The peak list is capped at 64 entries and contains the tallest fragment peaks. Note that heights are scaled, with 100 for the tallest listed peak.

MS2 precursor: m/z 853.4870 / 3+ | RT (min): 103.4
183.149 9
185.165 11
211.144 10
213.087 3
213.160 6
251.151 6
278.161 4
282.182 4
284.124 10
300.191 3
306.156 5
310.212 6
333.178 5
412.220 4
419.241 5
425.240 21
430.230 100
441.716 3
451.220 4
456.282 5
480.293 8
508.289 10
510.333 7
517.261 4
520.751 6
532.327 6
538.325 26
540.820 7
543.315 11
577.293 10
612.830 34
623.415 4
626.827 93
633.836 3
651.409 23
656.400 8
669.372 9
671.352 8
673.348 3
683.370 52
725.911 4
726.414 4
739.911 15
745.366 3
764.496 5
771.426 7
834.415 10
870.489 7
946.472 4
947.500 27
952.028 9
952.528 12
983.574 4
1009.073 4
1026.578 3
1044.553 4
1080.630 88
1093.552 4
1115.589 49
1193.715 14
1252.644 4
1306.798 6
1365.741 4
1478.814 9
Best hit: VLSAHYYLPAHLIPLVDIIPGEK (99%)
Monoisotopic mass: 2557.4308 Da
Precursor mass error: +3.3 ppm
Backbone bonds with an ion: 18 of 22
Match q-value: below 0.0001
Protein's organism: Myxococcus xanthus
Observed mass: 2557.439 Da
Order taken from the database: V1-L2, A4-H5, G21-K23
Fragment annotation:
183.149 9 int. LP-CO
185.165 11 a(2)
211.144 10 int. LP
213.087 3 ?
213.160 6 b(2)
251.151 6 int. HL
278.161 4 ?
282.182 4 b(3)-H2O
284.124 10 int. PGE
300.191 3 b(3)
306.156 5 int. PAH
310.212 6 int. PLV
333.178 5 y(3)
412.220 4 y(4)-H2O
419.241 5 int. LPAH
425.240 21 int. PLVD
430.230 100 y(4)
441.716 3 ?
451.220 4 ?
456.282 5 ?
480.293 8 a(5)
508.289 10 b(5)
510.333 7 ?
517.261 4 ?
520.751 6 ?
532.327 6 int. PAHLI
538.325 26 int. PLVDI
540.820 7 y(10)++
543.315 11 y(5)
577.293 10 ?
612.830 34 ?
623.415 4 ?
626.827 93 b(11)++
633.836 3 ?
651.409 23 int. PLVDII
656.400 8 y(6)
669.372 9 ?
671.352 8 b(6)
673.348 3 ?
683.370 52 b(12)++
725.911 4 ?
726.414 4 ?
739.911 15 b(13)++
745.366 3 ?
764.496 5 ?
771.426 7 y(7)
834.415 10 b(7)
870.489 7 y(8)
946.472 4 ?
947.500 27 b(8)
952.028 9 b(17)++
952.528 12 b(17)++ 13C
983.574 4 y(9)
1009.073 4 ?
1026.578 3 ?
1044.553 4 b(9)
1080.630 88 y(10)
1093.552 4 ?
1115.589 49 b(10)
1193.715 14 y(11)
1252.644 4 b(11)
1306.798 6 y(12)
1365.741 4 b(12)
1478.814 9 b(13)

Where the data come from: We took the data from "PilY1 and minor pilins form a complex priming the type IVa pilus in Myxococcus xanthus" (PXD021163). The sample was taken from Myxococcus xanthus DK 1622. Sample details: strain: DK1622 derivative. Digestion was done with trypsin. Mass spectrometer: Q Exactive.